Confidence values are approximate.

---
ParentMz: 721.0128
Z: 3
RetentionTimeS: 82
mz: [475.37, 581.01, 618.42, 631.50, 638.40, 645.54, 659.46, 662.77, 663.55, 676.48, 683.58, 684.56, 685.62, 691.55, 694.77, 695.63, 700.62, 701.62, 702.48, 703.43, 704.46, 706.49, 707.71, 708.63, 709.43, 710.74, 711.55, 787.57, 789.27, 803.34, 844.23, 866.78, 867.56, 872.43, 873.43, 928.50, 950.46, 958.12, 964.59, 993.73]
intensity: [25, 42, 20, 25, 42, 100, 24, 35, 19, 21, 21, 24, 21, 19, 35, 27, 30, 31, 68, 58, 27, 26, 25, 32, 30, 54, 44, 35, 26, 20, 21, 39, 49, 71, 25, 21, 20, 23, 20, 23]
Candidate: ATDDEVAAVEPLYQALNEGR
Confidence: very likely
Elemental formula: C92H145N25O35
Explained intensity: 35%
Bond coverage: 8 of 19
Residues the ladder does not order: A1-V6, A8-V9, P11-L12, A15-L16, N17-R20
Peak labels:
y4	475.37
y6	659.46
y7	787.57
y8	950.46
y10^2+	581.01
y11^2+	645.54
b6	631.50
b7	702.48
b9	872.43
b16^2+	844.23
b9 13C	873.43

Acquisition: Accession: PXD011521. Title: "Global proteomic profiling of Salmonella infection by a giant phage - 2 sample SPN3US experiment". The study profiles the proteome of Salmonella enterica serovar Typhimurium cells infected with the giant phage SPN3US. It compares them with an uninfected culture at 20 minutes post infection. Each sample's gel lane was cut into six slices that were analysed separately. The peptides result from digestion with trypsin. Measured on LTQ Orbitrap Velos. Low-resolution MS/MS; allow 0.5 m/z on fragment masses.